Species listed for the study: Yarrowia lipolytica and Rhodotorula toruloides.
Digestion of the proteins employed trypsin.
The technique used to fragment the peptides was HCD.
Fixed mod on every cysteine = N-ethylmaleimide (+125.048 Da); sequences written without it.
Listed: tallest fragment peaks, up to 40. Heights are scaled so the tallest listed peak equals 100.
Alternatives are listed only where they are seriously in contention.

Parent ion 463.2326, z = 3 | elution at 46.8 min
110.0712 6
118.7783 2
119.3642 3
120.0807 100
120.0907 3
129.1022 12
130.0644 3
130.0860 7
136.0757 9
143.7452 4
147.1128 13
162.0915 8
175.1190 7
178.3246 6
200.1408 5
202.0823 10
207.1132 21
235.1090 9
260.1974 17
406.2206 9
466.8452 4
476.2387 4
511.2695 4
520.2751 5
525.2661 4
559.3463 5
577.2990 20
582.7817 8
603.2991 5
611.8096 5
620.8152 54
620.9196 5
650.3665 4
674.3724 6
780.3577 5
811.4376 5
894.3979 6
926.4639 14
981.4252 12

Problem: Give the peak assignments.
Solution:
- y_1 +K, 147.1128
- y_2 +I, 260.1974
- y_5 +IGE, 559.3463
- y_6 +D, 674.3724
- y_7 +H, 811.4376
- y_7++, 406.2206
- y_8 +D, 926.4639
- y_9++ +L, 520.2751
- y_10++ +N, 577.2990
- y_11++ +S, 620.8152
- b_2 +FS, 235.1090
- y_1-H2O, 129.1022
- y_1-NH3, 130.0860
- y_9-H2O++, 511.2695
- y_11-H2O++, 611.8096
- a_2, 207.1132
- internal-SN, 202.0823
- imm(H), 110.0712
- imm(F), 120.0807

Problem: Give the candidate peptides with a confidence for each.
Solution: FSNLDHDIGEIK
Confidence: secure, 99%

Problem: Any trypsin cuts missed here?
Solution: Count: 0.

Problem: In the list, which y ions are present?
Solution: y1, y2, y5, y6, y7, y8, y9, y10 and y11.